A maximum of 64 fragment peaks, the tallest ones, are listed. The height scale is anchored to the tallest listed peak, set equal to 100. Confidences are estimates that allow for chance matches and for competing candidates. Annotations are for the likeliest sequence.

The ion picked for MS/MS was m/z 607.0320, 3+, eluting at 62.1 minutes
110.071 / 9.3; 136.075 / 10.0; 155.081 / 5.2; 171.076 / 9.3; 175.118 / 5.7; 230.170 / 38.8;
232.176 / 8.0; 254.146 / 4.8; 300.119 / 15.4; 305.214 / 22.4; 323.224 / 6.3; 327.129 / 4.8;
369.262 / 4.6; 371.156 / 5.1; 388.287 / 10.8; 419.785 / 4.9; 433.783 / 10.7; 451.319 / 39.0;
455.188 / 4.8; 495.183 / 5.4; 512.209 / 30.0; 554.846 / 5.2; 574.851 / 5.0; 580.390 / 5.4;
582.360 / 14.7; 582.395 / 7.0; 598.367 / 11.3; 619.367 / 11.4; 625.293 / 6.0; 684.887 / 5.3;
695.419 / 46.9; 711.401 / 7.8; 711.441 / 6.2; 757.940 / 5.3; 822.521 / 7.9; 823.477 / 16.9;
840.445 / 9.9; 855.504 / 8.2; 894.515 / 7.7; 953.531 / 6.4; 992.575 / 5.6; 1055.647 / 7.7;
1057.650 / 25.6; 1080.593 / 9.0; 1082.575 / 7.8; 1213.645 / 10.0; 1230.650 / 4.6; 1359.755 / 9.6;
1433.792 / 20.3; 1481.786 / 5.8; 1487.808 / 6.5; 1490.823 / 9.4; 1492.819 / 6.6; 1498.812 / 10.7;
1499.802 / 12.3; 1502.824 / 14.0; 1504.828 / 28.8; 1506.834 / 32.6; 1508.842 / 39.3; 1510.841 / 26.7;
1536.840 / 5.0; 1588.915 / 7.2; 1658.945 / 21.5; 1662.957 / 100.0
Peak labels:
ion	m/z
y1 +K[TMTpro]	451.319
y2 +M	582.360
y3 +E	711.401
y4 +E	840.445
y5 +I	953.531
y6 +E	1082.575
b1++ +[TMTpro]-K[TMTpro]	369.262
b2++ +E	433.783
b4++ +IE	554.846
b5++ +E	619.367
b6++ +M	684.887
intact tag	305.214
Proposed peptide: [TMTpro]-K[TMTpro]EIEEMK[TMTpro]
Assignment confidence: 85%
Other contenders: none in contention
Molecular formula: C62[13C]21H142N12[15N]6O23S
Precursor mass error: -0.0 ppm
Matched intensity: 17%
Cleavages seen: 6 of 6
Observed mass: 1818.074 Da
Order not fixed by the main ion series: none

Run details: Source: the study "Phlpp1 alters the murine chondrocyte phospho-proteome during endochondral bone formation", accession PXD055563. Sample origin: Mus musculus. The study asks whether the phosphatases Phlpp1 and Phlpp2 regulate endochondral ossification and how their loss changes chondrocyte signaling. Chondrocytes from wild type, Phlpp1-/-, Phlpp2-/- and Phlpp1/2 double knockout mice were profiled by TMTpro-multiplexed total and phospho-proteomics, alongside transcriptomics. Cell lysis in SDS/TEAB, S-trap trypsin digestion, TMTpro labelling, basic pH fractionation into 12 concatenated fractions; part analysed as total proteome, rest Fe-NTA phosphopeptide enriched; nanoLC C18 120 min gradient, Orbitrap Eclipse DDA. Recorded for this sample: material: chondrocytes; extract: total protein (unenriched); fraction: 04. Proteins were digested with trypsin.